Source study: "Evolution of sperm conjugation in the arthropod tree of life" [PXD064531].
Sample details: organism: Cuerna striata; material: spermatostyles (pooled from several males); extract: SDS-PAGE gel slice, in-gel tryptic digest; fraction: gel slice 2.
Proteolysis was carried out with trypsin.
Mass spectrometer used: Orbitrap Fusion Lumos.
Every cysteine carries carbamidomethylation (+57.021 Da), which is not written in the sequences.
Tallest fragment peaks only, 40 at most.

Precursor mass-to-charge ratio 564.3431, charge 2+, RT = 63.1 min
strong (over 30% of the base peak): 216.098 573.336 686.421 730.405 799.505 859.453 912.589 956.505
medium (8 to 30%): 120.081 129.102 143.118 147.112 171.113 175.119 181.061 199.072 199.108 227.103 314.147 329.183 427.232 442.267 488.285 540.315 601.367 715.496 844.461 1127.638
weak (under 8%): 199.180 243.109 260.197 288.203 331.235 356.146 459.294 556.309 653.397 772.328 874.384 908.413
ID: SQILINQALK (confident, 99%)
Modified residues: none | Molecular formula: C50H90N14O15 | Calculated monoisotopic mass: 1126.6710 Da | Mass error: +0.6 ppm | Bonds covered: 8 of 9 | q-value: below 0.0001 | Source protein: IQ motif and ubiquitin-like domain-containing protein (g.25500, A0A1B6H340) | Location: 287-296 | Neutral mass: 1126.672 Da | Order not shown by the fragments: S1-Q2
Peaks accounted for:
y1: 147.112
y2: 260.197
y3: 331.235
y4: 459.294
y5: 573.336
y6: 686.421
y7: 799.505
y8: 912.589
b2: 216.098
b3: 329.183
b4: 442.267
y1-H2O: 129.102
y5-NH3: 556.309
b2-NH3: 199.072
NQ internal: 243.109
NQA internal: 314.147
INQA internal: 427.232